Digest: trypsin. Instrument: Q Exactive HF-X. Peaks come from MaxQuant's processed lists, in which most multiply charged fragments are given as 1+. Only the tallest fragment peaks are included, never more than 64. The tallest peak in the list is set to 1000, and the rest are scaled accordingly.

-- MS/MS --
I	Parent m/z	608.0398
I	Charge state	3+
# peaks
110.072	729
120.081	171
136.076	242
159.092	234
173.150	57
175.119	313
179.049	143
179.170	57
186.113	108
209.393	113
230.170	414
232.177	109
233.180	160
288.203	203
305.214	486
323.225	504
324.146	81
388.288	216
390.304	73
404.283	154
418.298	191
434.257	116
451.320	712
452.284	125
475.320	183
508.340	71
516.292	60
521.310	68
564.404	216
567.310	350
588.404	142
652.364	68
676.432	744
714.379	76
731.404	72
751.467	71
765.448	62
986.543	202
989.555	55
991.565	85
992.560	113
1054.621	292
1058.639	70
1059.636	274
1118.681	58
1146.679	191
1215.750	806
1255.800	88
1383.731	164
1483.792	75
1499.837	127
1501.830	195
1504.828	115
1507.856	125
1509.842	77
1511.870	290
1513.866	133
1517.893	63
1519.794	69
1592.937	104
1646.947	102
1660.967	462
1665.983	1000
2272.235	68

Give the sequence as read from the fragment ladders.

The precursor has m/z 608.0398 and charge 3+, which gives a neutral mass of 1821.098 Da.

y ladder, starting at 19.018 for water plus a proton, read from the C-terminus:
y1 451.320: +432.302 = K(+304.21)
y3 676.432: +225.112 = a gap that may be P + Q (this step gives no order)
y5 1255.800: +579.368 = a gap that may be F + K(+304.21) (this step gives no order)
Step from the final y ion to the whole peptide (MH+): 566.30 = a gap that may be D + F, or M + M, after taking off the terminal +304.21 (this step gives no order)

The b-ion series, read from the N-terminus, with a start of 1.007 (one proton):
b1 452.284: +451.277 = F with the terminal +304.21
b2 567.310: +115.026 = D
b3 714.379: +147.069 = F
b4 1146.679: +432.300 = K(+304.21)
Last b -> MH+ - H2O (whole peptide): 657.42 = an unresolved gap

These singly charged ions give only part of the sequence: [TMTpro]-FDFK[TMTpro][225.112]K[TMTpro].

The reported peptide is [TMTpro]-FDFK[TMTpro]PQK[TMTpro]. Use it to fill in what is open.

PQ weighs 225.111, for the gap of 225.112.
Whole peptide: calculated 1821.097 Da, measured 1821.098.

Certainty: 90%
Fragment matches: {"120.08": "immonium F", "305.21": "cleaved tag", "451.32": "y1", "452.28": "b1", "567.31": "b2", "676.43": "y3", "714.38": "b3", "1118.68": "a4", "1146.68": "b4", "1255.80": "y5"}